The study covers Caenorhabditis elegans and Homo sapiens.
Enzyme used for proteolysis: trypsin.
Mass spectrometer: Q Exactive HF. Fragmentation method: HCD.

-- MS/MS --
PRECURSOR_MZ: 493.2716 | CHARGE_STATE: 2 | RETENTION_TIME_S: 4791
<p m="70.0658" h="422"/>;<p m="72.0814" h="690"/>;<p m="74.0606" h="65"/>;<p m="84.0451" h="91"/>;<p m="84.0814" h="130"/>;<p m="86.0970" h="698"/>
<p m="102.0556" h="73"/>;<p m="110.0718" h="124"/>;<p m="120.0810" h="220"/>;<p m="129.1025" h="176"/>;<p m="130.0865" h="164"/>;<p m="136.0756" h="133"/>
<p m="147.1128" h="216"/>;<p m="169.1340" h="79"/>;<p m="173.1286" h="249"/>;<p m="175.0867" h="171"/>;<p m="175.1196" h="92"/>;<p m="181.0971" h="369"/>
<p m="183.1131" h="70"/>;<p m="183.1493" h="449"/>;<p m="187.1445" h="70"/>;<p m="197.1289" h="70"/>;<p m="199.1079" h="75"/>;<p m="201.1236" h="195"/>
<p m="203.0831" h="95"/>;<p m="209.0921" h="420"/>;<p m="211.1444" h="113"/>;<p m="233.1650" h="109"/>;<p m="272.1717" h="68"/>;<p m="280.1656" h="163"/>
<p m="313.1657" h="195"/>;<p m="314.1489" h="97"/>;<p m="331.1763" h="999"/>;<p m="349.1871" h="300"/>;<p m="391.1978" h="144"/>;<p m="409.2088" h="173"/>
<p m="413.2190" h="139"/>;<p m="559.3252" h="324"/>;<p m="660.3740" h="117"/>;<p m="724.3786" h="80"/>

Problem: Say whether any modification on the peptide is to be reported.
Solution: Yes. Mods: oxidation on W7.

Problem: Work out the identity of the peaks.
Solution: {"y2-H2O": 331.1763, "immonium L/I": 86.0970, "immonium V": 72.0814, "internal PI-CO": 183.1493, "immonium P": 70.0658, "b2-H2O": 209.0921, "y4": 559.3252, "y2": 349.1871, "internal VT-CO": 173.1286, "y1": 147.1128, "internal VT": 201.1236, "y1-H2O": 129.1025, "b4-H2O": 409.2088, "y1-NH3": 130.0865, "y4^2": 280.1656, "internal PIW[Oxidation]": 413.2190, "immonium K-NH3": 84.0814, "y5": 660.3740, "internal PI": 211.1444, "immonium E-H2O": 84.0451, "internal PV-CO": 169.1340, "a2": 199.1079, "a1": 102.0556, "internal VT-H2O": 183.1131, "internal PV": 197.1289, "immonium T": 74.0606}

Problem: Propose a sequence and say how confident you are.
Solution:
1. EPVTPIW[Oxidation]K: 0.90

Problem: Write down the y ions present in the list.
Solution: y1, y2, y4 and y5.

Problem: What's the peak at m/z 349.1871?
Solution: The ion y2 gives the peak at m/z 349.1871; it corresponds to the last 2 residues (WK), charge 1+.